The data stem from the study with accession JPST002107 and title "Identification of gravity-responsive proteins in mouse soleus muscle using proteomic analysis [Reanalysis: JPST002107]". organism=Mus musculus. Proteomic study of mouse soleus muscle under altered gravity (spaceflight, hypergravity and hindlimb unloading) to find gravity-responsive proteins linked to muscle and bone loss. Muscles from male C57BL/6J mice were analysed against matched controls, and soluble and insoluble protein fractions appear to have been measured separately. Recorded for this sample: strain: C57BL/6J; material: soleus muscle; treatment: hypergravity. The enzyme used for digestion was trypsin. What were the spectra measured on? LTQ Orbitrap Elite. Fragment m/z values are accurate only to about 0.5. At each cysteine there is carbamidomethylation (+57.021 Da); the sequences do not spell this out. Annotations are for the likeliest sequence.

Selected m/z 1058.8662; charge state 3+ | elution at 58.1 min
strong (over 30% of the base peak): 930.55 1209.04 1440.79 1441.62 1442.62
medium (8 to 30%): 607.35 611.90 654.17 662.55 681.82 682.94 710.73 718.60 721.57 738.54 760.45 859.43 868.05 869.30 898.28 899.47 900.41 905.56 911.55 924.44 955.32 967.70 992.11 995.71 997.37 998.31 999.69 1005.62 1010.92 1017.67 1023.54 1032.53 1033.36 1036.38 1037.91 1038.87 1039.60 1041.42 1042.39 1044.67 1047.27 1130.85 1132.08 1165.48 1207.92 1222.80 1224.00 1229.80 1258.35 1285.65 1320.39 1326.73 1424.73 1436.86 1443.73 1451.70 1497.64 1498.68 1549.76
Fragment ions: nothing assigned
Putative peptide: no confident match
Neutral mass: 3173.577 Da